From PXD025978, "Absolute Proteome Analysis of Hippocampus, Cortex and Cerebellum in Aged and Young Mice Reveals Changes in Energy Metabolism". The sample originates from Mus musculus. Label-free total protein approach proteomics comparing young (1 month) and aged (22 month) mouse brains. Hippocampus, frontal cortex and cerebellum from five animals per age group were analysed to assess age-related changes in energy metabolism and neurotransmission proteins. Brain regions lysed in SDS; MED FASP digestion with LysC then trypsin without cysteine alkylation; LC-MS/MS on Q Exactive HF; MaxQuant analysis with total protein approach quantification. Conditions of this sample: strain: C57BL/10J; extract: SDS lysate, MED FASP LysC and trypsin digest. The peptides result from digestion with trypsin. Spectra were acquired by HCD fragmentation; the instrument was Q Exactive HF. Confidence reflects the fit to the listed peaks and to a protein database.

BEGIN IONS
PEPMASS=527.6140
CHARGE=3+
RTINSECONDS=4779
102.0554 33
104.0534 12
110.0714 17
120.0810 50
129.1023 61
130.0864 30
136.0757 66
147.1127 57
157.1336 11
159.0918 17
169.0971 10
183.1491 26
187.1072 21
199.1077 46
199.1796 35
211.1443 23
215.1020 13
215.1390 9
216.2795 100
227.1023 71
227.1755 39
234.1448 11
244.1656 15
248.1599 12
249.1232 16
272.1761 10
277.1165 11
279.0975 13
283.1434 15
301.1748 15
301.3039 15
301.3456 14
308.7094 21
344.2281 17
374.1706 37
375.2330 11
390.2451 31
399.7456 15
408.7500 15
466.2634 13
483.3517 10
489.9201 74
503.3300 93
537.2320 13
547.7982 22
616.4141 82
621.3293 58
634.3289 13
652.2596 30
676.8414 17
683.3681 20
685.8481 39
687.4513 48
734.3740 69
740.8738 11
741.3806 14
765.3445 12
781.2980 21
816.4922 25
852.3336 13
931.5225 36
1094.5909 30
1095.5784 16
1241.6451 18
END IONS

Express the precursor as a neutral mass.
1579.820 Da, i.e. (m/z − 1.00728) × 3.

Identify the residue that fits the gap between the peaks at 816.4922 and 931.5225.
The spacing comes out at 115.0303. That corresponds to aspartate (D), residue mass 115.0269.

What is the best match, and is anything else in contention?
LPEFYDEALLRSK (99%)

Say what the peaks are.
mz,ion
102.06,immonium E
120.08,immonium F
129.10,y1-H2O
130.09,y1-NH3
136.08,immonium Y
147.11,y1
183.15,a2
199.11,internal PE-CO
199.18,internal LL-CO
211.14,b2
227.10,internal PE
227.18,internal LL
234.14,y2
249.12,internal EF-CO
277.12,internal EF
279.10,internal YD
308.71,y5++
344.23,y6++
374.17,internal PEF
390.25,y3
399.75,y7-H2O++
408.75,y7++
466.26,y8++
489.92,y12+++
503.33,y4
537.23,internal PEFY
547.80,y9++
616.41,y5
621.33,y10++
652.26,internal PEFYD
676.84,y11-H2O++
685.85,y11++
687.45,y6
734.37,y12++
765.34,b6
781.30,internal PEFYDE
816.49,y7
931.52,y8
1094.59,y9
1241.65,y10